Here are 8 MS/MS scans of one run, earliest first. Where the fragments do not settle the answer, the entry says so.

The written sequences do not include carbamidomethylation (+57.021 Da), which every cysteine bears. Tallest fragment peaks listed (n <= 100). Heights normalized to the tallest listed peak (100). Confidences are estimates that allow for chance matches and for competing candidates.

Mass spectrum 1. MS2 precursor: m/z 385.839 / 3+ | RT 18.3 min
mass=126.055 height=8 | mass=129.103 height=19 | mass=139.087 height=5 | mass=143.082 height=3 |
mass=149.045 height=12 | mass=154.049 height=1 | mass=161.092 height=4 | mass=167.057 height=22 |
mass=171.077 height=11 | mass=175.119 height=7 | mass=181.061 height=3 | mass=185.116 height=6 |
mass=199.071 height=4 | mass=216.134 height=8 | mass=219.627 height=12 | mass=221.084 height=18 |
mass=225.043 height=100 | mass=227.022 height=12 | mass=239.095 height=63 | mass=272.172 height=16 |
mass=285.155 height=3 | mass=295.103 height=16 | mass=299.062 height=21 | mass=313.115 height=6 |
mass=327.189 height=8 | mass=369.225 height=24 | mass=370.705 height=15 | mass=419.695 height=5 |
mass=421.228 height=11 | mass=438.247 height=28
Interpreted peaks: 175.119 (y1) | 272.172 (y2) | 369.225 (y3) | 185.116 (y3++) | 419.695 (y7++) | 438.247 (y4-H3PO4) | 219.627 (y4-H3PO4++) | 327.189 (y6-H3PO4++) | 370.705 (y7-H3PO4++) | 421.228 (y8-H3PO4++) | 199.071 (b2-H2O)
ID: ESTSSKS(ph)PPR, fairly confident

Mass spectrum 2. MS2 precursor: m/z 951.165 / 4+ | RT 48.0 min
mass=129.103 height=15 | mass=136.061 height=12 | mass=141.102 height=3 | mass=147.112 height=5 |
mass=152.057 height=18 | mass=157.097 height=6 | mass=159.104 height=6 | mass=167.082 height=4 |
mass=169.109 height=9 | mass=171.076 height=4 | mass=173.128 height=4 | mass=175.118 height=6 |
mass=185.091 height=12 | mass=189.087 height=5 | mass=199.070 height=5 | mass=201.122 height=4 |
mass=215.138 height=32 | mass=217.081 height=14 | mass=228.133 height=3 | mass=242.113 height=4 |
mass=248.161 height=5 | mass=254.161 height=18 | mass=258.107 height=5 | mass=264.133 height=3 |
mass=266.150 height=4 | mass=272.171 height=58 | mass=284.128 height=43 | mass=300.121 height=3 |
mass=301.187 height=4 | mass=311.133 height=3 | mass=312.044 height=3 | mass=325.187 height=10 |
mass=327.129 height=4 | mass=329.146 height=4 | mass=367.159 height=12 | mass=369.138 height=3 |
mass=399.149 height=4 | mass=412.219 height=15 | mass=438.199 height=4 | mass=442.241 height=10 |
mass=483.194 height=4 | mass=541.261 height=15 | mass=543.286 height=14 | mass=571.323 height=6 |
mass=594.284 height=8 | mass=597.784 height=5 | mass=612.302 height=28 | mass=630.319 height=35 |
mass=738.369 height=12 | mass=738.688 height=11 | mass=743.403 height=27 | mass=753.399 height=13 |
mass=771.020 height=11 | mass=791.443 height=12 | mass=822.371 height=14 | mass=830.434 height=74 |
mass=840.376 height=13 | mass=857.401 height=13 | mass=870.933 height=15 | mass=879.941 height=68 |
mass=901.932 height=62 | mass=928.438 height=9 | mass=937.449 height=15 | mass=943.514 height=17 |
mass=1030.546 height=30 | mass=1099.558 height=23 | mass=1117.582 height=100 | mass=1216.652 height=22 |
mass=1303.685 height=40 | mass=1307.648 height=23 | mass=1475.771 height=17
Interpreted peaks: 147.112 (y1) | 248.161 (y2) | 442.241 (y4) | 543.286 (y5) | 630.319 (y6) | 743.403 (y7) | 830.434 (y8) | 943.514 (y9) | 1030.546 (y10) | 1117.582 (y11) | 1216.652 (y12) | 1303.685 (y13) | 1475.771 (y15) | 879.941 (y18++) | 937.449 (y19++) | 185.091 (b2) | 412.219 (b4) | 541.261 (b5) | 612.302 (b6) | 857.401 (b9) | 129.103 (y1-H2O) | 1099.558 (y11-H2O) | 870.933 (y18-H2O++) | 928.438 (y19-H2O++) | 167.082 (b2-H2O) | 266.150 (b3-H2O) | 594.284 (b6-H2O) | 840.376 (b9-NH3) | 157.097 (a2) | 171.076 (ST-H2O internal) | 173.128 (SL-CO internal) | 189.087 (ST internal) | 199.070 (TD-H2O internal) | 201.122 (SL internal) | 217.081 (TD internal) | 228.133 (VQ internal) | 258.107 (QE internal) | 311.133 (QEA-H2O internal) | 325.187 (PVQ internal) | 329.146 (QEA internal) | 399.149 (DPAD internal)
ID: SPVQEASSATDTDTNS(ph)QEDPADTASVSSLSLSTGHTK, tentative / SPVQEASSATDTDT(ph)NSQEDPADTASVSSLSLSTGHTK, doubtful / SPVQEASSATDT(ph)DTNSQEDPADTASVSSLSLSTGHTK, doubtful / SPVQEASSAT(ph)DTDTNSQEDPADTASVSSLSLSTGHTK, doubtful
Positional isomers that this scan does not fully resolve.

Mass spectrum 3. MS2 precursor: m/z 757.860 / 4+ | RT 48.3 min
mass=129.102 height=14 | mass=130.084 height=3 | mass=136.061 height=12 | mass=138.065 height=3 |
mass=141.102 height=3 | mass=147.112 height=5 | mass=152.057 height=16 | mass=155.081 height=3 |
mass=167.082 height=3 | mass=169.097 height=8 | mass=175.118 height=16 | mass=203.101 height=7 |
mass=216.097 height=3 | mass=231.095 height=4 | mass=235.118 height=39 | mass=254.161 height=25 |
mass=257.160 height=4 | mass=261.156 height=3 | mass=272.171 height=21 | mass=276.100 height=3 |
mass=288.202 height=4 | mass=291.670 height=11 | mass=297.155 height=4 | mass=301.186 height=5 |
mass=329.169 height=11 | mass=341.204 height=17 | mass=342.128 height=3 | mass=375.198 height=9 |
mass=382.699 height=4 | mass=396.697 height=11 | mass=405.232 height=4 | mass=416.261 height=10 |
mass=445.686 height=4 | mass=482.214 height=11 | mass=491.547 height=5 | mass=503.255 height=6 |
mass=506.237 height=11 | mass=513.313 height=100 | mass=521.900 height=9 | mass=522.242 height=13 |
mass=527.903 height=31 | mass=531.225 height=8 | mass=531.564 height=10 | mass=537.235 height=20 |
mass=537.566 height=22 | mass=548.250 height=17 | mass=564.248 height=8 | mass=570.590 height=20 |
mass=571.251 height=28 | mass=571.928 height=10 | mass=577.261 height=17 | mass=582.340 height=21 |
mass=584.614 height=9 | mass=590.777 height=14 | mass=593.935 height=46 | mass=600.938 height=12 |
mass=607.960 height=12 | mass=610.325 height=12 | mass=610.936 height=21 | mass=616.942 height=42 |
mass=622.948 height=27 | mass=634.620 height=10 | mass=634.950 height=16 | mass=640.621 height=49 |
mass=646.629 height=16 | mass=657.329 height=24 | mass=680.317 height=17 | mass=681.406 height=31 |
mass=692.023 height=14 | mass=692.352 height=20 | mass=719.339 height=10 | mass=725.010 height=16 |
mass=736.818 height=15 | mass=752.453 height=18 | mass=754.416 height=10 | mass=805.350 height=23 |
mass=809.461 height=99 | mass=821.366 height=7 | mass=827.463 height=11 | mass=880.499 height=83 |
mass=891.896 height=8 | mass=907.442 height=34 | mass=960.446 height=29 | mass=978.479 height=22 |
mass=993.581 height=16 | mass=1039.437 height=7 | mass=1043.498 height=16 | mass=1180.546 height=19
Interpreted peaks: 175.118 (y1) | 288.202 (y2) | 416.261 (y4) | 513.313 (y5) | 257.160 (y5++) | 680.317 (y6) | 907.442 (y9) | 978.479 (y10) | 235.118 (b2) | 960.446 (b9) | 736.818 (b13++) | 491.547 (b13+++) | 805.350 (b14++) | 537.235 (b14+++) | 593.935 (b16+++) | 622.948 (b17+++) | 646.629 (b18+++) | 582.340 (y6-H3PO4) | 291.670 (y6-H3PO4++) | 681.406 (y7-H3PO4) | 341.204 (y7-H3PO4++) | 809.461 (y9-H3PO4) | 405.232 (y9-H3PO4++) | 880.499 (y10-H3PO4) | 993.581 (y11-H3PO4) | 1180.546 (b11-H3PO4) | 590.777 (b11-H3PO4++) | 155.081 (PG internal) | 216.097 (TN internal) | 537.566 (b14+++ isotope)
ID: HPPEQTNGVHT(ph)PPHVASALAGAVS(ph)PGALR, fairly confident / HPPEQT(ph)NGVHTPPHVASALAGAVS(ph)PGALR, doubtful
Positional isomers that this scan does not fully resolve.

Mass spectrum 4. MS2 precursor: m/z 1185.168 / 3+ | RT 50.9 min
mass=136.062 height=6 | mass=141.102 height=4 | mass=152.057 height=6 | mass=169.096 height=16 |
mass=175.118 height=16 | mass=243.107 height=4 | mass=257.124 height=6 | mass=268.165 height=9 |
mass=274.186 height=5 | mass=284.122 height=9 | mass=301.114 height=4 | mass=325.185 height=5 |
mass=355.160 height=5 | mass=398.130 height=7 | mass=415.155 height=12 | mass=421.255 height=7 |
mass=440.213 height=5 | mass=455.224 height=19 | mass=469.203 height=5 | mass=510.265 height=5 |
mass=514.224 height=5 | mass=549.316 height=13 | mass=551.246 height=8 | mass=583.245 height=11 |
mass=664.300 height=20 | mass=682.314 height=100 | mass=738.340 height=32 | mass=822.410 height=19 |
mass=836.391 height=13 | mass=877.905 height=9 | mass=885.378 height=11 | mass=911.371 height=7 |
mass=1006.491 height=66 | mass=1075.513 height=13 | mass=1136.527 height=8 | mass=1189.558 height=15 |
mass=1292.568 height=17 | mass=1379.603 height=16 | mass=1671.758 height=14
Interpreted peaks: 175.118 (y1) | 274.186 (y2) | 421.255 (y3) | 549.316 (y4) | 822.410 (y7) | 455.224 (y8++) | 1006.491 (y9) | 885.378 (y15++) | 243.107 (b3) | 415.155 (b5) | 583.245 (b7) | 682.314 (b8) | 1136.527 (b12) | 1075.513 (y10-H3PO4) | 1189.558 (y11-H3PO4) | 1671.758 (y15-H3PO4) | 836.391 (y15-H3PO4++) | 398.130 (b5-NH3) | 664.300 (b8-H2O) | 141.102 (PA-CO internal) | 169.096 (PA internal) | 257.124 (QQ internal) | 268.165 (PAV internal) | 284.122 (DPA internal) | 301.114 (QGD internal) | 355.160 (PEQ internal)
ID: GGQGDPAVPTQQPADPST(ph)PEQQNS(ph)PSGSEQFVR, tentative / GGQGDPAVPTQQPADPS(ph)TPEQQNS(ph)PSGSEQFVR, tentative
Positional isomers that this scan does not fully resolve.

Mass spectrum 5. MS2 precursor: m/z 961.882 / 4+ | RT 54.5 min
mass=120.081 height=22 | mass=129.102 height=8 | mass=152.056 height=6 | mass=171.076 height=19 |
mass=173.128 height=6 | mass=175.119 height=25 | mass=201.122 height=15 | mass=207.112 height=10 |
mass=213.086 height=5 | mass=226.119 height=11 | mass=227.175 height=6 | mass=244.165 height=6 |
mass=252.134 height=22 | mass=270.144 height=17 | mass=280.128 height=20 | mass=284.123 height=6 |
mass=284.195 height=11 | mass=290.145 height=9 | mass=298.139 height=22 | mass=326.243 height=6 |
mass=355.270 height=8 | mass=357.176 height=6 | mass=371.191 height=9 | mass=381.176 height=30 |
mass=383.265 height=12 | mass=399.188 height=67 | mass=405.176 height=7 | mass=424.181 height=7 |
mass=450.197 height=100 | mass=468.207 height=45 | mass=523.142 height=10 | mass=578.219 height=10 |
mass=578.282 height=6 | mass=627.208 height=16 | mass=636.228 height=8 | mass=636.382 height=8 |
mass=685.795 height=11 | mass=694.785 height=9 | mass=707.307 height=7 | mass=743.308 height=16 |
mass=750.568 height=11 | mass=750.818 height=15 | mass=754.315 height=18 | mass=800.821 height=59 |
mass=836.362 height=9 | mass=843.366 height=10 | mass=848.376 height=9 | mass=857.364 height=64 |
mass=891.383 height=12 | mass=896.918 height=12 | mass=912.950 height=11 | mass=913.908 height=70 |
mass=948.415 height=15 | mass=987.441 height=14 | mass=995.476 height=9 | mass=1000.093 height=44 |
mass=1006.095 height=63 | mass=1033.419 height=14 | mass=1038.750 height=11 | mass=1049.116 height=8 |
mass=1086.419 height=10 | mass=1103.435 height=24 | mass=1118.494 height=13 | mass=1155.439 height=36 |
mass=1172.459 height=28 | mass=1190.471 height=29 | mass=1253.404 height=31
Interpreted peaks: 175.119 (y1) | 290.145 (y2) | 578.282 (y4) | 707.307 (y5) | 836.362 (y6) | 298.139 (b3) | 399.188 (b4) | 280.128 (b3-H2O) | 381.176 (b4-H2O) | 468.207 (b5-H2O) | 171.076 (a2) | 270.144 (a3) | 371.191 (a4) | 284.123 (PDA internal) | 405.176 (ADAF internal) | 120.081 (imm. F)
ID: (pyro)-QSVTSFPDADAFHHQVHDDDLLS(ph)SS(ph)EEECKDR, doubtful / (pyro)-QSVTSFPDADAFHHQVHDDDLLS(ph)S(ph)SEEECKDR, doubtful / (pyro)-QSVTSFPDADAFHHQVHDDDLLSS(ph)S(ph)EEECKDR, doubtful
Positional isomers that this scan does not fully resolve.

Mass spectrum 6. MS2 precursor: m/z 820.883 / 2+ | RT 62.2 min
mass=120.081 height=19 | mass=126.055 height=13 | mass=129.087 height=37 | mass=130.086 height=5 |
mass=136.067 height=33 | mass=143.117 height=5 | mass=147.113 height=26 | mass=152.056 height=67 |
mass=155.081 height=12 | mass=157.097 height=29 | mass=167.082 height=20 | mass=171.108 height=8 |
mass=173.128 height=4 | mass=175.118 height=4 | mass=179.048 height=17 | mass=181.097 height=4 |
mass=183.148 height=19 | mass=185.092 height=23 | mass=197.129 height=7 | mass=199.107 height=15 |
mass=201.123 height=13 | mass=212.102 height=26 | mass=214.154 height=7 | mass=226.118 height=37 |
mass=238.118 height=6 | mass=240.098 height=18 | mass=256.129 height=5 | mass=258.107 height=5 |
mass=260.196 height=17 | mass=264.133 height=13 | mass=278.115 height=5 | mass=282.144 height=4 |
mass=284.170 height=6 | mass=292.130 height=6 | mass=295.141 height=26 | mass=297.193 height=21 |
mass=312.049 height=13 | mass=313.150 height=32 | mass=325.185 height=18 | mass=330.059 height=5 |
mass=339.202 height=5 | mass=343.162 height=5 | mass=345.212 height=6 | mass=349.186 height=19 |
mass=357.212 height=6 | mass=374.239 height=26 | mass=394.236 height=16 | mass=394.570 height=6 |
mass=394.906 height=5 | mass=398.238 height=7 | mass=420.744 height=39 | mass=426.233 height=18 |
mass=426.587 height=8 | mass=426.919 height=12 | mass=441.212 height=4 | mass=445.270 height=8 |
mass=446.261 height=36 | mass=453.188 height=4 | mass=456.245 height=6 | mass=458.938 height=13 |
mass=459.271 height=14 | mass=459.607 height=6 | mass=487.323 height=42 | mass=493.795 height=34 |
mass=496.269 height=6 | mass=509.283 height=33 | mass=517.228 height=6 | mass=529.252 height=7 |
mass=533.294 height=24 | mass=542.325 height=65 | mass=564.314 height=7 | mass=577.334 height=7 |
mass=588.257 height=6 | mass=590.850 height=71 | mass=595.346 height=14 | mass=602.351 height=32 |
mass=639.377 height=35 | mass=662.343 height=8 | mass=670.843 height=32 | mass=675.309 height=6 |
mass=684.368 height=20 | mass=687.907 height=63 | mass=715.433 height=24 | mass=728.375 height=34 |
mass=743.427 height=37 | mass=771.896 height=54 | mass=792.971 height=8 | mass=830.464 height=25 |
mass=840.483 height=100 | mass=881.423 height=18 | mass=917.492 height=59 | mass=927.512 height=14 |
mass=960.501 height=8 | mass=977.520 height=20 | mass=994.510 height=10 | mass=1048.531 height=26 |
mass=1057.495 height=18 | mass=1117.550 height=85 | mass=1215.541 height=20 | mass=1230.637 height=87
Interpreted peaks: 147.113 (y1) | 260.196 (y2) | 374.239 (y3) | 487.323 (y4) | 602.351 (y5) | 715.433 (y6) | 830.464 (y7) | 917.492 (y8) | 1048.531 (y9) | 185.092 (b2) | 313.150 (b3) | 426.233 (b4) | 130.086 (y1-NH3) | 357.212 (y3-NH3) | 1117.550 (y10-H3PO4) | 1230.637 (y11-H3PO4) | 728.375 (y13-H3PO4++) | 167.082 (b2-H2O) | 295.141 (b3-H2O) | 157.097 (a2) | 398.238 (a4) | 771.896 (parent-H3PO4++) | 339.202 (PQI internal) | 343.162 (DLN internal) | 456.245 (IDLN internal)
ID: SPQIS(ph)MSDIDLNLK, confident

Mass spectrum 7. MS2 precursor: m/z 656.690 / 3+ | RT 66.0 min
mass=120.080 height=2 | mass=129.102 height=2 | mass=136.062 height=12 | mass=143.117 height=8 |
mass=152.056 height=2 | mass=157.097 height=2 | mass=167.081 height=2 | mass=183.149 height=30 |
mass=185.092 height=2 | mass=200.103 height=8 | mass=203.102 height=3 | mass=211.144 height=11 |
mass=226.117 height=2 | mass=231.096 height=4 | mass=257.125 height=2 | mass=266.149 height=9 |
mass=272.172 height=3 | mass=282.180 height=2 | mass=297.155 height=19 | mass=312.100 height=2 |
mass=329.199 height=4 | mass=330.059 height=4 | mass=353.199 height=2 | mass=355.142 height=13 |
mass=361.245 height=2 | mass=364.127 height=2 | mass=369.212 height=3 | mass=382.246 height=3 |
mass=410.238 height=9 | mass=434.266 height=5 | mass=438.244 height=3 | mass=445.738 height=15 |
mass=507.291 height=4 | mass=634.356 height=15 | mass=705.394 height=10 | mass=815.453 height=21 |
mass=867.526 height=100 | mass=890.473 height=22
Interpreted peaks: 361.245 (y3) | 329.199 (y6++) | 867.526 (y8) | 434.266 (y8++) | 364.127 (b3) | 129.102 (y1-H2O) | 167.081 (b2-H3PO4) | 266.149 (b3-H3PO4) | 634.356 (b7-H3PO4) | 705.394 (b8-H3PO4) | 890.473 (b10-H3PO4) | 157.097 (SP-CO internal) | 183.149 (PL-CO internal) | 185.092 (SP internal) | 200.103 (AQ internal) | 211.144 (PL internal) | 257.125 (AQG internal) | 282.180 (PLA internal) | 297.155 (PAQ internal) | 369.212 (SPLA internal) | 410.238 (LPAQ internal) | 507.291 (PLPAQ internal)
ID: S(ph)PVSPLAAQGIPLPAQLTK, leaning / SPVS(ph)PLAAQGIPLPAQLTK, doubtful
Positional isomers that this scan does not fully resolve.

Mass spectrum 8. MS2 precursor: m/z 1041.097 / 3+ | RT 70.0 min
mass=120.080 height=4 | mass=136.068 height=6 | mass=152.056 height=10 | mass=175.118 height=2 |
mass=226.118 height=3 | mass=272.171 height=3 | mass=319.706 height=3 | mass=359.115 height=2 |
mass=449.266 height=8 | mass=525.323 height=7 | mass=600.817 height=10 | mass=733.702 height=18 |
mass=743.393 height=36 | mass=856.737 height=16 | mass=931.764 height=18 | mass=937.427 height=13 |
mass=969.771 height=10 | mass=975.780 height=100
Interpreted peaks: 175.118 (y1) | 272.171 (y2) | 525.323 (y4) | 319.706 (y5++) | 449.266 (y8++) | 600.817 (y11++) | 743.393 (y13++) | 359.115 (b3)
ID: DQDS(ph)S(ph)DDERALEDWVSSETSALPRPR, fairly confident

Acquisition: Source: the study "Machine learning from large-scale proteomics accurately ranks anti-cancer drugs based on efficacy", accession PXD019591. The sample was prepared from Homo sapiens. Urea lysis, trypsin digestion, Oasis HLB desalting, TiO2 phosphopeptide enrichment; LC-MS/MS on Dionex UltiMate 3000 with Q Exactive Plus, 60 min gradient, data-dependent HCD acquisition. Digestion enzyme: trypsin. The spectra were recorded on Q Exactive Plus.